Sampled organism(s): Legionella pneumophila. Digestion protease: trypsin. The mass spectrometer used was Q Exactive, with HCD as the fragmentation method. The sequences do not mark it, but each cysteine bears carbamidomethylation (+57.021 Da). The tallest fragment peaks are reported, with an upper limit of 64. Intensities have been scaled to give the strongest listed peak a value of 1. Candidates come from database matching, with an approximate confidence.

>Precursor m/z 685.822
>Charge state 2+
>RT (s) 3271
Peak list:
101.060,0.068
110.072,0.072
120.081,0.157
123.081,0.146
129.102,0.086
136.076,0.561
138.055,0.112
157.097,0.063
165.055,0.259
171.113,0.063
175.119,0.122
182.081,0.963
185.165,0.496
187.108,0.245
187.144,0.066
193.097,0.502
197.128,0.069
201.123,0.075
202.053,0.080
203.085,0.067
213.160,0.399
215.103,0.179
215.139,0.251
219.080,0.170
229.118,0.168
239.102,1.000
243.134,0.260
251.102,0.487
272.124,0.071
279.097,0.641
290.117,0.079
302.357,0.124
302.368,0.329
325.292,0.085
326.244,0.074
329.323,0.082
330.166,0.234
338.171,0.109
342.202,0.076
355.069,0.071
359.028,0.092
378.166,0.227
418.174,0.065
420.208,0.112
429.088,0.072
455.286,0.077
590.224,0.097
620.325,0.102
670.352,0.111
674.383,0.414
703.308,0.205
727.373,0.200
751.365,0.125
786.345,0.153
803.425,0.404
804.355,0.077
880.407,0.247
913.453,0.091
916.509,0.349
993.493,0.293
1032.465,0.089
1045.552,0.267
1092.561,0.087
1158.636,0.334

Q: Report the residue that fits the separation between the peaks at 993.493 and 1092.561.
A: The distance between the peaks is 99.068, which fits the residue mass of valine (V), 99.068.

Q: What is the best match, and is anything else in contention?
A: DYVIEMSLSEGK (fairly high)

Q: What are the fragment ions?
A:
129.10 → y1-H2O
136.08 → imm(Y)
187.11 → y2-NH3
251.10 → a2
279.10 → b2
330.17 → int(LSE)
342.20 → int(VIE)
378.17 → b3
420.21 → y4
620.33 → y6
751.37 → y7
880.41 → y8
993.49 → y9
1092.56 → y10

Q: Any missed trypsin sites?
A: None were missed.

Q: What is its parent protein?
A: DUF945 domain-containing protein (JBK99_07375, A0A4V4P5E0), residues 467 to 478 (not unique: other genes encoding it, 6).

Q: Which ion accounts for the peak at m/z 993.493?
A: At m/z 993.493: y9, corresponding to the last 9 residues (IEMSLSEGK), charge 1+.

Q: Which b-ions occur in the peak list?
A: b2 and b3.